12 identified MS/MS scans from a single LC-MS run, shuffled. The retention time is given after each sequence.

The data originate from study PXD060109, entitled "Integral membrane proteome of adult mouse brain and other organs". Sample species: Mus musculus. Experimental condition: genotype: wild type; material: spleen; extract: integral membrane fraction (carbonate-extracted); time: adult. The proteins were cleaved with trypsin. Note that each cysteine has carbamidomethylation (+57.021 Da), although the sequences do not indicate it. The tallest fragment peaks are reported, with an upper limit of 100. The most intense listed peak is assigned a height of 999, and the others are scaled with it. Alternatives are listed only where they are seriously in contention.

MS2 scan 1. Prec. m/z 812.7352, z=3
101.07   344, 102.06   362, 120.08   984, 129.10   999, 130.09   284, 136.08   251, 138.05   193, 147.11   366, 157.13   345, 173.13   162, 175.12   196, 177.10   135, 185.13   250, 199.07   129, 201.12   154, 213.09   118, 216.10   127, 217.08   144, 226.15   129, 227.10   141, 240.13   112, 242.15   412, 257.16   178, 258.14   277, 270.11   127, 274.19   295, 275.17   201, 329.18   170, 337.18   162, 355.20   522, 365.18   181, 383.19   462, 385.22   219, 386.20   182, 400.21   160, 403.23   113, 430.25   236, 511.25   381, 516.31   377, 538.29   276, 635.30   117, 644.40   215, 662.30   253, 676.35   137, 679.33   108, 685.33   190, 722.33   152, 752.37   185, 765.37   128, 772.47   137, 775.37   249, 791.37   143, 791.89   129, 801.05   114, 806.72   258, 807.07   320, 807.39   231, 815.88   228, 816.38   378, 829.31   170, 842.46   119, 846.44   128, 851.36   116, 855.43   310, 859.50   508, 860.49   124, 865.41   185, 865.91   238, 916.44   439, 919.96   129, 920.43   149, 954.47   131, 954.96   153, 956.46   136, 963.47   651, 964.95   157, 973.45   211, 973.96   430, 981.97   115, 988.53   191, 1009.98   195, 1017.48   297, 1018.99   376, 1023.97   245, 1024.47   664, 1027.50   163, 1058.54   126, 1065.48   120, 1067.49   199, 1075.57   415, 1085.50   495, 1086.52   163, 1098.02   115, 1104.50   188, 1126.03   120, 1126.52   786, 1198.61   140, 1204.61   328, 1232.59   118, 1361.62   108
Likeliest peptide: [-17.0265]-QASLQSEKTEFESESQKLQQK, probability 99%
Explained peaks:
y1 +K	147.11
y2 +Q	275.17
y3 +Q	403.23
y4 +L	516.31
y5 +K	644.40
y6 +Q	772.47
y7 +S	859.50
y7^2+	430.25
y8 +E	988.53
y9 +S	1075.57
y9^2+	538.29
y10 +E	1204.61
y11^2+ +F	676.35
y15^2+	919.96
y16^2+ +S	963.47
y17^2+ +Q	1027.50
b3 +[-17.0265]-QAS	270.11
b4 +L	383.19
b5 +Q	511.25
b8 +SEK	855.43
b9 +T	956.46
b10 +E	1085.50
b11 +F	1232.59
b12 +E	1361.62
b18^2+	1017.48
y1-H2O	129.10
y1-NH3	130.09
y2-H2O	257.16
y2-NH3	258.14
y3-H2O	385.22
y3-NH3	386.20
y7-NH3	842.46
y9-NH3	1058.54
y14-H2O^2+	846.44
y16-H2O^2+	954.47
y16-NH3^2+	954.96
y17-NH3^2+	1018.99
b4-H2O	365.18
b10-H2O	1067.49
a4	355.20
precursor-H2O^3+	806.72
precursor-NH3^3+	807.07
SL-CO internal	173.13
SE-H2O internal	199.07
SL internal	201.12
QS internal	216.10
SE internal	217.08
LQ internal	242.15
SLQ internal	329.18
ASLQ internal	400.21
Q immonium	101.07
E immonium	102.06
F immonium	120.08
Eluted at 90.4 min

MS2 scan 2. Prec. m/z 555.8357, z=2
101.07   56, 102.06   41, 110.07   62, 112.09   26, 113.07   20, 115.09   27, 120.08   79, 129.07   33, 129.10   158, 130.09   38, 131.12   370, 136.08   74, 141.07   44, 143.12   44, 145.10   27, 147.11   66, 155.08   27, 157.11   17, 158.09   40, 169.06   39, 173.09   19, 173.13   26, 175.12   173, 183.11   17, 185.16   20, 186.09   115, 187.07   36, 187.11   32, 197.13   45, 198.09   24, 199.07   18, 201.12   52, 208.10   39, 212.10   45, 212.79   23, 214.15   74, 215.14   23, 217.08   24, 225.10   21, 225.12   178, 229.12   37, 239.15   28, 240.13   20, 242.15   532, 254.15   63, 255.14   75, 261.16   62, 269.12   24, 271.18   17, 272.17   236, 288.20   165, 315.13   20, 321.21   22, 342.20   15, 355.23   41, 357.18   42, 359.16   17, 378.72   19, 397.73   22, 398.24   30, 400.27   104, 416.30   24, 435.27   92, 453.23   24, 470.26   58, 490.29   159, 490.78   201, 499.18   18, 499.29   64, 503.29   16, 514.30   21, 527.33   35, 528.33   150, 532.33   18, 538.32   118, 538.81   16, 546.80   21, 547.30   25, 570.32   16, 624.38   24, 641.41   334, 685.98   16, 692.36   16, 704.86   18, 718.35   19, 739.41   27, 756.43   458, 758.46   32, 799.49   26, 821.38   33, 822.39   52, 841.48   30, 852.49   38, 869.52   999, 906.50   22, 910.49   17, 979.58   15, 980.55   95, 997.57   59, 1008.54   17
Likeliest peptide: LQLDKQPLR, probability 99%
Explained peaks:
y1 +R	175.12
y2 +L	288.20
y5 +KQP	641.41
y5^2+	321.21
y6 +D	756.43
y6^2+	378.72
y7 +L	869.52
y7^2+	435.27
y8 +Q	997.57
y8^2+	499.29
b2 +LQ	242.15
b3 +L	355.23
b4 +D	470.26
y1-H2O	157.11
y1-NH3	158.09
y2-NH3	271.18
y5-NH3	624.38
y6-NH3	739.41
y7-NH3	852.49
y8-H2O	979.58
y8-NH3	980.55
y8-H2O^2+	490.29
y8-NH3^2+	490.78
b2-NH3	225.12
b4-NH3	453.23
a2	214.15
LD-CO internal	201.12
LD internal	229.12
QLD internal	357.18
Q immonium	101.07
R-NH3 immonium	112.09
Eluted at 72.2 min

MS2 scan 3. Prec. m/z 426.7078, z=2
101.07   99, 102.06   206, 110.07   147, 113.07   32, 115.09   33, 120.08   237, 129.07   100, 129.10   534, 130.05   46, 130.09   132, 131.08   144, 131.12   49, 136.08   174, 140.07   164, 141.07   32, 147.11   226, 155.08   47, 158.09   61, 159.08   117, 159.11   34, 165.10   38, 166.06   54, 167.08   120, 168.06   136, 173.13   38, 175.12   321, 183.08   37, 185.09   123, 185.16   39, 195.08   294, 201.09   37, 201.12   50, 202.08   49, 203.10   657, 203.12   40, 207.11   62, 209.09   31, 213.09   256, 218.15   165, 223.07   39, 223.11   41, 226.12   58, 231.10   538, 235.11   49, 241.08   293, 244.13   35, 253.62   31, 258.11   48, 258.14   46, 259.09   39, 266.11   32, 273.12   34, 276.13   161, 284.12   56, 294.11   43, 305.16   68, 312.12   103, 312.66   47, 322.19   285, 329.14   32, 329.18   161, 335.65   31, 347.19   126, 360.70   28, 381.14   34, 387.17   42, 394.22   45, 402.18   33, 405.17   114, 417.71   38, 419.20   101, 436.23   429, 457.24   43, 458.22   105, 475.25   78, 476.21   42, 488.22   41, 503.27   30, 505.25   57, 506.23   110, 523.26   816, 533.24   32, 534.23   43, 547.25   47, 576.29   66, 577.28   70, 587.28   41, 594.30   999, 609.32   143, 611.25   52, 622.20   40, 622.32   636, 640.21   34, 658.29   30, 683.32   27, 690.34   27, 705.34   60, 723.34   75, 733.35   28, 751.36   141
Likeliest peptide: TEFQEAK, probability 99%
Explained peaks:
y1 +K	147.11
y2 +A	218.15
y3 +E	347.19
y4 +Q	475.25
y5 +F	622.32
y6 +E	751.36
b2 +TE	231.10
y1-H2O	129.10
y1-NH3	130.09
y2-NH3	201.12
y3-H2O	329.18
y4-H2O	457.24
y4-NH3	458.22
y6-H2O	733.35
b2-H2O	213.09
a2	203.10
QEA internal	329.14
EFQ internal	405.17
FQEA internal	476.21
Q immonium	101.07
E immonium	102.06
F immonium	120.08
Another precursor seems to contribute: EEASNFR, charge 2, m/z 426.70; its peaks: y1 175.12, b2 259.09, y2 322.19, y3 436.23, y4 523.26, y5 594.30, y6 723.34
Eluted at 27.7 min

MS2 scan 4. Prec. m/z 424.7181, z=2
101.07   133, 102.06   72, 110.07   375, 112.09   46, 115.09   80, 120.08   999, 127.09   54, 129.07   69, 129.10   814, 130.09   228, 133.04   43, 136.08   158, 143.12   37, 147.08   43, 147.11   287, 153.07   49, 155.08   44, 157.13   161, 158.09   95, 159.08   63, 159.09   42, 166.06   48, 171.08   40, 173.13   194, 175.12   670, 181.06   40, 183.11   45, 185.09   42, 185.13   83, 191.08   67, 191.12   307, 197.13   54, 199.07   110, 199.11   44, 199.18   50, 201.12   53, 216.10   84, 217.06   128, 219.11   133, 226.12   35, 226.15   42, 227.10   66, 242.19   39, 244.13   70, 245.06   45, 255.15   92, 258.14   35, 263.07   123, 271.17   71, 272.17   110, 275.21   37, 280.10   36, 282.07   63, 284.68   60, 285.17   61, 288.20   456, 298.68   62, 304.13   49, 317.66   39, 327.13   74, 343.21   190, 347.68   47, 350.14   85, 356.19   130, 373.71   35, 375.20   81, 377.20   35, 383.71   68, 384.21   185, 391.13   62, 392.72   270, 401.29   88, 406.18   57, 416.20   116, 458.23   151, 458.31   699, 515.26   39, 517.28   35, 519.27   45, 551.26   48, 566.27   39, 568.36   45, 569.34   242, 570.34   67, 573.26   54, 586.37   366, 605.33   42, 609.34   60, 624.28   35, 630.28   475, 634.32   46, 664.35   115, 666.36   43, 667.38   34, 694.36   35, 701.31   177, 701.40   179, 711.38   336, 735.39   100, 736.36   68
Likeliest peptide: M[+15.9949]DQGILR, probability 99%
Explained peaks:
y1 +R	175.12
y2 +L	288.20
y3 +I	401.29
y4 +G	458.31
y5 +Q	586.37
y6 +D	701.40
b2 +M[+15.9949]D	263.07
b3 +Q	391.13
y1-NH3	158.09
y2-NH3	271.17
y5-NH3	569.34
y5-NH3^2+	285.17
b2-CH4SO	199.07
b2-H2O	245.06
b3-CH4SO	327.13
precursor-CH4SO^2+	392.72
precursor-NH3^2+	416.20
Q immonium	101.07
R-NH3 immonium	112.09
Eluted at 41.8 min

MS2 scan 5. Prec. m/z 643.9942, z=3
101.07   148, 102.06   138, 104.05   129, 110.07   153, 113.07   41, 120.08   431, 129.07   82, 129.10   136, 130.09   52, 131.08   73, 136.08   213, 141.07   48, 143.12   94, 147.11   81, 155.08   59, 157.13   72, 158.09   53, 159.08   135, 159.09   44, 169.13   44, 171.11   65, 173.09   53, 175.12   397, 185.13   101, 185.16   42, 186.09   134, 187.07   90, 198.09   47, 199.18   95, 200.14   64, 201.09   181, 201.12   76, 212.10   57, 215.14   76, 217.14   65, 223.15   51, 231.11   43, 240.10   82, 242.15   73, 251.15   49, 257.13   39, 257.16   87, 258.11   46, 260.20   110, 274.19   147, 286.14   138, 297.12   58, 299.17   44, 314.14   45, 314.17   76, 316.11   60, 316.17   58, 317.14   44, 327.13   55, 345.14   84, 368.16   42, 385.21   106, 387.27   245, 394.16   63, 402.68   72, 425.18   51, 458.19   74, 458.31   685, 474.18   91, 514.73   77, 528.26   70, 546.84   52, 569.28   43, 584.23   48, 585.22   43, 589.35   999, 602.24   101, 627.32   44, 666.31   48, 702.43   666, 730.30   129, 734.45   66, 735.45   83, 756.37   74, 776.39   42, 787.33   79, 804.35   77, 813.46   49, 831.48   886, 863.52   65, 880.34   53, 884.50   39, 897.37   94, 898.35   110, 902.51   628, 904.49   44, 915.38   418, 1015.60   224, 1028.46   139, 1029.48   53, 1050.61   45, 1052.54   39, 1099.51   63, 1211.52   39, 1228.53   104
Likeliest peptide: ASGEEQQGQLAELMALVR, probability 99%
Explained peaks:
y1 +R	175.12
y2 +V	274.19
y3 +L	387.27
y4 +A	458.31
y5 +M	589.35
y6 +L	702.43
y7 +E	831.48
y8 +A	902.51
y9 +L	1015.60
b2 +AS	159.08
b4 +GE	345.14
b5 +E	474.18
b6 +Q	602.24
b7 +Q	730.30
b8 +G	787.33
b9 +Q	915.38
b10 +L	1028.46
b11 +A	1099.51
b12 +E	1228.53
y1-NH3	158.09
y2-NH3	257.16
y7-H2O	813.46
y8-H2O	884.50
b2-H2O	141.07
b3-H2O	198.09
b4-H2O	327.13
b6-H2O	584.23
b6-NH3	585.22
b9-H2O	897.37
b9-NH3	898.35
b12-NH3	1211.52
a2	131.08
a4	317.14
LA-CO internal	157.13
AE-CO internal	173.09
LA internal	185.13
QG internal	186.09
GE internal	187.07
AE internal	201.09
EQ-H2O internal	240.10
QL internal	242.15
EQ internal	258.11
GQL internal	299.17
LAE internal	314.17
GEE internal	316.11
LMA internal	316.17
Q immonium	101.07
E immonium	102.06
M immonium	104.05
Eluted at 134.0 min

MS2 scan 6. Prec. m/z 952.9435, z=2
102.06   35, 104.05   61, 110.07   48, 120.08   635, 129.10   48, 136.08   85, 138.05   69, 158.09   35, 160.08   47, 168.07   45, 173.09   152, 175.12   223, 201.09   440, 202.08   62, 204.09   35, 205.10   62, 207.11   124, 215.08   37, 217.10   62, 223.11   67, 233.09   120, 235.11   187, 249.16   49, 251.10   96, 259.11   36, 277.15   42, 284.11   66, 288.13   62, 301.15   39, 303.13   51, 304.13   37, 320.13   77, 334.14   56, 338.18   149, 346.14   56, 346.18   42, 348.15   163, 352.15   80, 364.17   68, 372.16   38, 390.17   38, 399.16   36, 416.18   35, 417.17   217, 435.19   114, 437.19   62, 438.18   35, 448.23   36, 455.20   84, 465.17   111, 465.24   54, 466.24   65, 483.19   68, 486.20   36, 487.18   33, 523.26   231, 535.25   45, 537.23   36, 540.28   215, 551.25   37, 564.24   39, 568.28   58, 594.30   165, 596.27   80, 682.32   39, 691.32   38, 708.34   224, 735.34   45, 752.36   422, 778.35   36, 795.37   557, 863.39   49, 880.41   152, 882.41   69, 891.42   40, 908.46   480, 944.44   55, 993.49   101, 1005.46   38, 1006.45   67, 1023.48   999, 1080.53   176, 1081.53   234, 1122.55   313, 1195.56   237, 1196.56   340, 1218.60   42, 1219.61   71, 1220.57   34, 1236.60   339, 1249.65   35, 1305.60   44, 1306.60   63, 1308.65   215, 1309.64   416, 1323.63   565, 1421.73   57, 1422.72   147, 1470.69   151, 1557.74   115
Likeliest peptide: AEFSFSNVDLSNAGQYR, probability 99%
Explained peaks:
y1 +R	175.12
y2 +Y	338.18
y3 +Q	466.24
y4 +G	523.26
y5 +A	594.30
y6 +N	708.34
y7 +S	795.37
y8 +L	908.46
y9 +D	1023.48
y10 +V	1122.55
y11 +N	1236.60
y12 +S	1323.63
y13 +F	1470.69
y14 +S	1557.74
b2 +AE	201.09
b3 +F	348.15
b4 +S	435.19
y1-NH3	158.09
y7-NH3	778.35
y9-H2O	1005.46
y9-NH3	1006.45
y12-NH3	1306.60
b4-H2O	417.17
b5-H2O	564.24
a2	173.09
SN internal	202.08
FS-CO internal	207.11
FS-H2O internal	217.10
FS internal	235.11
SNVD internal	416.18
E immonium	102.06
F immonium	120.08
Y immonium	136.08
Eluted at 109.2 min

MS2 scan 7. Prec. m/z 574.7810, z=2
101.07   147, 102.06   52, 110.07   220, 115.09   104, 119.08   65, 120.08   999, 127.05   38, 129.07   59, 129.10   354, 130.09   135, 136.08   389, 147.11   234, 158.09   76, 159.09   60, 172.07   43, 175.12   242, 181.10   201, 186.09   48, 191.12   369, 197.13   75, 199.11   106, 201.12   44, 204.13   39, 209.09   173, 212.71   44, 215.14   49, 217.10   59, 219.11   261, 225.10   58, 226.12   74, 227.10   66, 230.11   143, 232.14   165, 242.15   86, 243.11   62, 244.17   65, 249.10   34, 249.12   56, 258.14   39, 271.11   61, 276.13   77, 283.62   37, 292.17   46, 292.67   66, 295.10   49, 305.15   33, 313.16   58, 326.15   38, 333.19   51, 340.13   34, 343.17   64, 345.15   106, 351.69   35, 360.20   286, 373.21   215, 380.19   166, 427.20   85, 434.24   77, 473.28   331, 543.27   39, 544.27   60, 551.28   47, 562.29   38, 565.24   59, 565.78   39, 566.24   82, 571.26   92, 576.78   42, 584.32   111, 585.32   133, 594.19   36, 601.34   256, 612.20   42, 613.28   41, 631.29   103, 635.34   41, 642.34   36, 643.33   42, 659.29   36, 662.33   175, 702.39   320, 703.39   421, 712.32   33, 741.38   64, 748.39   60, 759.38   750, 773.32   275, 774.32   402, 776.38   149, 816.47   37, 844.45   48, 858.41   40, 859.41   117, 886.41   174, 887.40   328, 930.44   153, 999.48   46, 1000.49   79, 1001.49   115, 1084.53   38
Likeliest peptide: FAGNPPMTWK, probability 99%
Explained peaks:
y1 +K	147.11
y2 +W	333.19
y3 +T	434.24
y5 +PM	662.33
y6 +P	759.38
y6^2+	380.19
y8 +GN	930.44
y9 +A	1001.49
b2 +FA	219.11
b3 +G	276.13
y1-H2O	129.10
y1-NH3	130.09
y6-H2O	741.38
a2	191.12
precursor-H2O^2+	565.78
AGN internal	243.11
PPM internal	326.15
PPMT internal	427.20
PPMTW internal	613.28
F immonium	120.08
W immonium	159.09
Another precursor seems to contribute: EPPQHSDLLTQIQGR, charge 3, m/z 573.63; its peaks: y1 175.12, b2 227.10, y2 232.14, y3 360.20, y4 473.28, y5 601.34, y6 702.39
Eluted at 78.6 min

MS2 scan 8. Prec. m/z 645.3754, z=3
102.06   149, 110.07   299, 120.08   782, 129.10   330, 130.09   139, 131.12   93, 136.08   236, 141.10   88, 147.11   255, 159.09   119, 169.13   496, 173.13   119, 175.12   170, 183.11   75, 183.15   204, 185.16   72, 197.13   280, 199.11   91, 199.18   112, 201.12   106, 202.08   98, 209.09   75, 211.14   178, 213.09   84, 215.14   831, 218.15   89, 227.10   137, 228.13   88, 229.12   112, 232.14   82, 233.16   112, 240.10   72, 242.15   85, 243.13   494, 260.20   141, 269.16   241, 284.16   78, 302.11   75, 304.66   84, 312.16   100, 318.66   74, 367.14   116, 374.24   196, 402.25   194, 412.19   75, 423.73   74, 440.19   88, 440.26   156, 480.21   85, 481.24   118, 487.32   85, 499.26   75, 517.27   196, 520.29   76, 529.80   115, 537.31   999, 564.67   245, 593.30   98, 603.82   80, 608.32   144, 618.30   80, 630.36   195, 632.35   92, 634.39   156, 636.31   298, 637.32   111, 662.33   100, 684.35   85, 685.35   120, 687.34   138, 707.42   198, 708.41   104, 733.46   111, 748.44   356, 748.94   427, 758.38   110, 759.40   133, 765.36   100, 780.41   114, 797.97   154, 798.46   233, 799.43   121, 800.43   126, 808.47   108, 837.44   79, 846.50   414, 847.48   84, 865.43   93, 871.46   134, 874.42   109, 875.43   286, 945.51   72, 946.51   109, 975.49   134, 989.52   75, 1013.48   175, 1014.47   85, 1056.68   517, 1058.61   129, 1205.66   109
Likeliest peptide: IEPVSNTHPLLVFINLK, probability 99%
Explained peaks:
y1 +K	147.11
y2 +L	260.20
y3 +N	374.24
y4 +I	487.32
y5 +F	634.39
y6 +V	733.46
y9 +PLL	1056.68
y13^2+	748.44
y14^2+ +V	797.97
y15^2+ +P	846.50
y15^3+	564.67
b2 +IE	243.13
b9	975.49
y1-H2O	129.10
y1-NH3	130.09
a2	215.14
PVS internal	284.16
SNTH internal	440.19
PVSNTH internal	636.31
E immonium	102.06
H immonium	110.07
F immonium	120.08
y13^2+ isotope	748.94
Eluted at 126.9 min

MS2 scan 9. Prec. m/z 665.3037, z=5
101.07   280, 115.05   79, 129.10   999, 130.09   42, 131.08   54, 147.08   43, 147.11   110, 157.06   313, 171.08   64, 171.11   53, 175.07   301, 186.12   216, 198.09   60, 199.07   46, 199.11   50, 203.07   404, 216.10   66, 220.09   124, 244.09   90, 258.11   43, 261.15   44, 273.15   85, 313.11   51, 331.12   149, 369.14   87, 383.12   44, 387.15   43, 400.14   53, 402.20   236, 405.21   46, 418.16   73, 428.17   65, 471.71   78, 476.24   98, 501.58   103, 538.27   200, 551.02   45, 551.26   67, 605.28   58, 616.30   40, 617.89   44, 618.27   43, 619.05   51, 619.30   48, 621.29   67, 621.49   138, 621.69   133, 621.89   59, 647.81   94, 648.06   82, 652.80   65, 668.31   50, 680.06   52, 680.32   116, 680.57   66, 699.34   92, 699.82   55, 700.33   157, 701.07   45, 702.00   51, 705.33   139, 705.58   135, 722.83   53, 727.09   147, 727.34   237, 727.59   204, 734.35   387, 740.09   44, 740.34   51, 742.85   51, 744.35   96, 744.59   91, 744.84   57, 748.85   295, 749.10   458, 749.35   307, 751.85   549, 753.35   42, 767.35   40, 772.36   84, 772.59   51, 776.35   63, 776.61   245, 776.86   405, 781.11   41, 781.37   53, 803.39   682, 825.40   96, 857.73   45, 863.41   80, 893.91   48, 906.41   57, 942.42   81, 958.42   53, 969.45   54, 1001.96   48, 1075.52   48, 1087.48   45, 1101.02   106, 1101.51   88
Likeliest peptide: SDQSSTEDSGKPTGGNSGKPTGGDSGKPTEAGSNK, probability 99%
Explained peaks:
y1 +K	147.11
y2 +N	261.15
y2^2+	131.08
y4 +GS	405.21
y5 +A	476.24
y6 +E	605.28
y8 +PT	803.39
y8^2+	402.20
y11 +SGK	1075.52
y11^2+	538.27
y14^2+ +GGD	652.80
y16^2+ +PT	751.85
y16^3+	501.58
y22^2+	1001.96
y22^3+	668.31
y23^3+ +T	702.00
y24^2+ +P	1101.02
y24^3+	734.35
y28^3+	863.41
y29^3+ +E	906.41
b2 +SD	203.07
b3 +Q	331.12
b4 +S	418.16
y1-H2O	129.10
y1-NH3	130.09
y16-H2O^2+	742.85
b3-H2O	313.11
b4-H2O	400.14
a2	175.07
TGG-H2O internal	198.09
TGG internal	216.10
EAG internal	258.11
SGK internal	273.15
PTGGD internal	428.17
Q immonium	101.07
Eluted at 23.8 min

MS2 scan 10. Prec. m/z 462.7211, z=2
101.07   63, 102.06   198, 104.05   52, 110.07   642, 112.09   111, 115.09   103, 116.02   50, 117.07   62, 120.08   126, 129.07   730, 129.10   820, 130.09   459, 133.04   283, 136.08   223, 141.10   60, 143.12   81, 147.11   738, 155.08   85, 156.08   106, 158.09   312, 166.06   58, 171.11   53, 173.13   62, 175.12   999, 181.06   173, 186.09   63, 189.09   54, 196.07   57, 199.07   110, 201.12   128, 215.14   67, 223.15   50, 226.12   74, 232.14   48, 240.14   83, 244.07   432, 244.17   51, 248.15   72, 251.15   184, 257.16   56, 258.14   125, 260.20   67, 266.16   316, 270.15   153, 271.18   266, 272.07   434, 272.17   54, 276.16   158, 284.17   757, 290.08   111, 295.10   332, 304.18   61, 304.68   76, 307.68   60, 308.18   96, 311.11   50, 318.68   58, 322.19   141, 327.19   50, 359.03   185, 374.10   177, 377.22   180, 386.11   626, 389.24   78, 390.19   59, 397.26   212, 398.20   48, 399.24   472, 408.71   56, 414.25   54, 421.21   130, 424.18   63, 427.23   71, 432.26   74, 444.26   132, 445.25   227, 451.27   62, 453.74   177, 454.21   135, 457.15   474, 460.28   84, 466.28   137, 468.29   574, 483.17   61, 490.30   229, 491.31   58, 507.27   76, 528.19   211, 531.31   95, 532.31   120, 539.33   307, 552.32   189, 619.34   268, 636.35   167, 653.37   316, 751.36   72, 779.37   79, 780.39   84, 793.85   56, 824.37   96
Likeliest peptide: [-17.0265]-QCNAAIHK, probability 99%
Explained peaks:
y1 +K	147.11
y2 +H	284.17
y3 +I	397.26
y4 +A	468.29
y5 +A	539.33
y6 +N	653.37
y6^2+	327.19
b2 +[-17.0265]-QC	272.07
b3 +N	386.11
b4 +A	457.15
b5 +A	528.19
y1-H2O	129.10
y1-NH3	130.09
y2-H2O	266.16
y4-NH3	451.27
y6-NH3	636.35
y6-NH3^2+	318.68
a2	244.07
precursor-NH3^2+	454.21
AIH internal	322.19
Q immonium	101.07
H immonium	110.07
C(cam) immonium	133.04
Eluted at 26.5 min

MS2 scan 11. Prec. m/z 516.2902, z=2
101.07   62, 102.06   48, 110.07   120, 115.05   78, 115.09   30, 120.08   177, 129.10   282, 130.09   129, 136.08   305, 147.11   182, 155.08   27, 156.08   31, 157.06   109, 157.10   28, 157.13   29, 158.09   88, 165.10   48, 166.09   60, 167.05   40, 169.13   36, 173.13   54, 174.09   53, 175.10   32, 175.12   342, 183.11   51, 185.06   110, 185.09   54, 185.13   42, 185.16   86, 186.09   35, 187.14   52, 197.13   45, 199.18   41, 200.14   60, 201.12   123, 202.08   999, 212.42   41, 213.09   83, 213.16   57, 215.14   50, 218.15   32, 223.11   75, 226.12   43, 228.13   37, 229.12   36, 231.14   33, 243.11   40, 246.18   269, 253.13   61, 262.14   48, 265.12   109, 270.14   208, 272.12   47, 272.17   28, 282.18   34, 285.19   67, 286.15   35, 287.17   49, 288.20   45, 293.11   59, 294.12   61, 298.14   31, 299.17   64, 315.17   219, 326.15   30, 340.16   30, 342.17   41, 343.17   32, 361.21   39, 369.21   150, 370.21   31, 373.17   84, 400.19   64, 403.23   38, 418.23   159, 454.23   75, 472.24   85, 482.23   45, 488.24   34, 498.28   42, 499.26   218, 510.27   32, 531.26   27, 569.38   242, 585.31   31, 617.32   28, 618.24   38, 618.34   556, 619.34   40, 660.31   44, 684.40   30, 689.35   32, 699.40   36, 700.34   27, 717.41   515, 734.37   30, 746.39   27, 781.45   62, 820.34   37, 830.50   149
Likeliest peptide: SNIVTVGDVK, probability 99%
Explained peaks:
y1 +K	147.11
y2 +V	246.18
y3 +D	361.21
y4 +G	418.23
y6 +TV	618.34
y7 +V	717.41
y8 +I	830.50
b2 +SN	202.08
b3 +I	315.17
y1-H2O	129.10
y1-NH3	130.09
y7-H2O	699.40
b2-NH3	185.06
b3-NH3	298.14
a2	174.09
a3	287.17
VGD internal	272.12
TVGD internal	373.17
Eluted at 59.6 min

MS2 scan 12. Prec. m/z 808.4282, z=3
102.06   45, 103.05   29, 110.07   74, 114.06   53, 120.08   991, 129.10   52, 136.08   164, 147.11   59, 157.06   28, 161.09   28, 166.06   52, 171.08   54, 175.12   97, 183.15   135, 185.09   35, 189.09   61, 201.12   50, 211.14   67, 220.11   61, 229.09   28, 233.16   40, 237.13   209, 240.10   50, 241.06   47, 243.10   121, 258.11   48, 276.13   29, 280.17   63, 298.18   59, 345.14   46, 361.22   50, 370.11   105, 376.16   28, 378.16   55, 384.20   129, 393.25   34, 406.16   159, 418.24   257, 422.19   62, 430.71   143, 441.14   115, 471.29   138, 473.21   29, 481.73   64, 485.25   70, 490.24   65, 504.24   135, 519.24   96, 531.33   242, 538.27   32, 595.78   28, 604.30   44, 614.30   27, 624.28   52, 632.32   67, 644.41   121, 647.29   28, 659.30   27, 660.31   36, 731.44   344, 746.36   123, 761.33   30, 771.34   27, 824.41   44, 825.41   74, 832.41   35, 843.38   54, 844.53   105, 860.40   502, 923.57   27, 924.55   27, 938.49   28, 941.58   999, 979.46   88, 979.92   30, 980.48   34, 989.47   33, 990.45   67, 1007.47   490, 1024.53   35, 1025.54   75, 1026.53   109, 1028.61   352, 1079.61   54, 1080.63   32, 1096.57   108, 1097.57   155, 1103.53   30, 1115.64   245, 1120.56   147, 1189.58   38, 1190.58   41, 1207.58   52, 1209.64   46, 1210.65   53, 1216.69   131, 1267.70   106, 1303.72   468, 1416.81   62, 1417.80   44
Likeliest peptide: VHFTFNNFISTSSPLSLLGSVR, probability 99%
Explained peaks:
y1 +R	175.12
y3 +SV	361.22
y4 +G	418.24
y5 +L	531.33
y6 +L	644.41
y7 +S	731.44
y8 +L	844.53
y9 +P	941.58
y9^2+	471.29
y10 +S	1028.61
y11 +S	1115.64
y12 +T	1216.69
y13 +S	1303.72
y14 +I	1416.81
b2 +VH	237.13
b3 +F	384.20
b4 +T	485.25
b5 +F	632.32
b6 +N	746.36
b7 +N	860.40
b7^2+	430.71
b8 +F	1007.47
b8^2+	504.24
b9 +I	1120.56
b10 +S	1207.58
b10^2+	604.30
y9-H2O	923.57
y9-NH3	924.55
b5-H2O	614.30
b7-NH3	843.38
b7-NH3^2+	422.19
b8-H2O	989.47
b8-NH3	990.45
b9-NH3	1103.53
b10-H2O	1189.58
b10-NH3^2+	595.78
a7	832.41
ST-CO internal	161.09
ST-H2O internal	171.08
PL-CO internal	183.15
SP internal	185.09
ST internal	189.09
IS internal	201.12
PL internal	211.14
NN internal	229.09
SPL-H2O internal	280.17
SPL internal	298.18
FNN internal	376.16
H immonium	110.07
F immonium	120.08
b10-H2O isotope	1190.58
Eluted at 137.3 min